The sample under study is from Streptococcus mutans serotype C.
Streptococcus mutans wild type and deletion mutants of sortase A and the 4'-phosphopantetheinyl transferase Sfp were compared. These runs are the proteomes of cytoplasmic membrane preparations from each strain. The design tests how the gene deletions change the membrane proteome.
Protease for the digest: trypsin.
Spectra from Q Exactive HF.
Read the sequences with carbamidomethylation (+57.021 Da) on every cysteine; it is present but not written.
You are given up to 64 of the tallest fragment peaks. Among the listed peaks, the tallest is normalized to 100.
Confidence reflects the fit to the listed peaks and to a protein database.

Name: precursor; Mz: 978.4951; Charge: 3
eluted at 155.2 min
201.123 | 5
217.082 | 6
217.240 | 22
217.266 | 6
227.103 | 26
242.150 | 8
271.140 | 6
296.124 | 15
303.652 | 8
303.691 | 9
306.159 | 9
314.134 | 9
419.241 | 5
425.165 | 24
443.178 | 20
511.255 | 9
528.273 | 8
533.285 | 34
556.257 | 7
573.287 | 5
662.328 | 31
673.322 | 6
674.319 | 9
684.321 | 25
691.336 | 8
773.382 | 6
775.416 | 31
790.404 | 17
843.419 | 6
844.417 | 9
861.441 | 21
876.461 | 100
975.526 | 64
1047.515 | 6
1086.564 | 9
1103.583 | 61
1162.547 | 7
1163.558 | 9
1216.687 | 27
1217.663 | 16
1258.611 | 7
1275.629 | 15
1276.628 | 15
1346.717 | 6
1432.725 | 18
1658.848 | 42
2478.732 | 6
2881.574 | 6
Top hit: TGVNGVYVAWDIPESELQVTLENIMR
Reliability: near certain
Modified residues: none
Molecular formula: C130H205N33O42S
Calculated monoisotopic mass: 2932.4641 Da
Share of listed intensity explained: 87%
Bond coverage: 17 of 25
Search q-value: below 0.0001
Protein match: Shikimate dehydrogenase (NADP(+)) (aroE, A0AAX1K5N3)
Taxon: Streptococcus mutans
Observed mass: 2932.463 Da
Order taken from the database: T1-V6, P13-E14, S15-E16, M25-R26
Identified fragments: 306.159 y2, 419.241 y3, 533.285 y4, 662.328 y5, 775.416 y6, 876.461 y7, 975.526 y8, 1103.583 y9, 1216.687 y10, 1432.725 y12, 1658.848 y14, 528.273 b6, 691.336 b7, 790.404 b8, 861.441 b9, 1047.515 b10, 1162.547 b11, 1275.629 b12, 1086.564 y9-NH3, 511.255 b6-NH3, 673.322 b7-H2O, 674.319 b7-NH3, 773.382 b8-NH3, 843.419 b9-H2O, 844.417 b9-NH3, 1258.611 b12-NH3, 201.123 int. VT, 217.082 int. ES, 227.103 int. PE, 242.150 int. LQ, 271.140 int. GVN, 296.124 int. PES-H2O, 314.134 int. PES, 443.178 int. PESE, 556.257 int. PESEL, 684.321 int. PESELQ, 1163.558 b11 isotope, 1276.628 b12 isotope